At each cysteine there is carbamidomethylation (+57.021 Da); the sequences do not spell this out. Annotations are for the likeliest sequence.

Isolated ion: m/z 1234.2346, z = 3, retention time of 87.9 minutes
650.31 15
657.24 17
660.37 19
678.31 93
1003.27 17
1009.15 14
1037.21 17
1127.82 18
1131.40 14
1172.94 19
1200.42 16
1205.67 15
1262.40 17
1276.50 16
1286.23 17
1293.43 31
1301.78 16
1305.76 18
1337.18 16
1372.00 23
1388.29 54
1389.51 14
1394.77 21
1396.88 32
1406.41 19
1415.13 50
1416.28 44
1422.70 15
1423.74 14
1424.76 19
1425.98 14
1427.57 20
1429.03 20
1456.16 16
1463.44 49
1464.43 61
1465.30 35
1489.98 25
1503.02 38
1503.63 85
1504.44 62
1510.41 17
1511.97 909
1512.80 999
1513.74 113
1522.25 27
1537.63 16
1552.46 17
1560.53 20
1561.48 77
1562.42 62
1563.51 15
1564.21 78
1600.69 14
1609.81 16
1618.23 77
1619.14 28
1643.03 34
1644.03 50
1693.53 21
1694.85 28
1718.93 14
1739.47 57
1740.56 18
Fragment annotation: 1463.44 is y24^2+; 1511.97 is y25^2+ +P; 1561.48 is y26^2+ +V; 1693.53 is y28^2+ +TY; 678.31 is b6; 1503.63 is y25-NH3^2+
Peptide: ADKTYVPPPFSQDLFTFHADMCQSQNEELQR selected as M+1
Confidence: fair
Lower-ranked matches: ADKTYVPPPFSQ[Deamidated]DLFTFHADMCQSQNEELQR - speculative
The extra dalton could be deamidation or an isotope peak.
Protein match: Afamin (AFM, P43652)
Taxon: Homo sapiens
Measured neutral mass: 3699.682 Da (M+1 peak)

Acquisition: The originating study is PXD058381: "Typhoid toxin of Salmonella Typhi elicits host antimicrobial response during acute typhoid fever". Derived from Homo sapiens. Sample details: material: blood plasma, immunodepleted of 14 abundant proteins. The enzyme used for digestion was trypsin. Fragmentation by CID; spectra measured on LTQ Orbitrap Elite. The fragment scans are low resolution (about ±0.5 m/z).